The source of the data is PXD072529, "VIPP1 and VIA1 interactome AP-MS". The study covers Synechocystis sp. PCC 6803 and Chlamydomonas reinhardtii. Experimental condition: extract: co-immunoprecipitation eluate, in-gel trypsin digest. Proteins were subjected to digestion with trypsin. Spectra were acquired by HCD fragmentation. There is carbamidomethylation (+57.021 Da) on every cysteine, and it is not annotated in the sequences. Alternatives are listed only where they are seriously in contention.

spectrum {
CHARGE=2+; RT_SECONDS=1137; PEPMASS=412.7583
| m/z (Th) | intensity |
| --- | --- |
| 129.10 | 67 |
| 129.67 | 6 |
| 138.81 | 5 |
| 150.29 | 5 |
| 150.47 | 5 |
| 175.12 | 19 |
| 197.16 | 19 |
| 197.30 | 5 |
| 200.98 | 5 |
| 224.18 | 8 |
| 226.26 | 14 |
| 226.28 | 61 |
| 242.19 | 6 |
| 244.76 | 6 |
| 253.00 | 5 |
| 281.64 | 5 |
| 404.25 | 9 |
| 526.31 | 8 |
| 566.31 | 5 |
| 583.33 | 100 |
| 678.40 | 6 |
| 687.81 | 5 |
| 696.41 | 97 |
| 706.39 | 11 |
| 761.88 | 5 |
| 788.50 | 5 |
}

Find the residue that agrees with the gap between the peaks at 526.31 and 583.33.
The gap comes to 57.02. The residue that fits is glycine (G), residue mass 57.02.

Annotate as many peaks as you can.
mz,ion
583.33,y5
696.41,y6
175.12,y1
404.25,p-NH3++
526.31,y4
224.18,b2-H2O
678.40,y6-H2O
242.19,b2
566.31,y5-NH3

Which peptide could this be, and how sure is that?
KLGTHIR - 0.99

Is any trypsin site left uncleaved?
1 (after K1).

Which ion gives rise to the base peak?
The annotation at m/z 583.33 is y5, which stands for the last 5 residues (GTHIR), charge 1+.

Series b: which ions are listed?
b2.

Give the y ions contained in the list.
y1, y4, y5 and y6.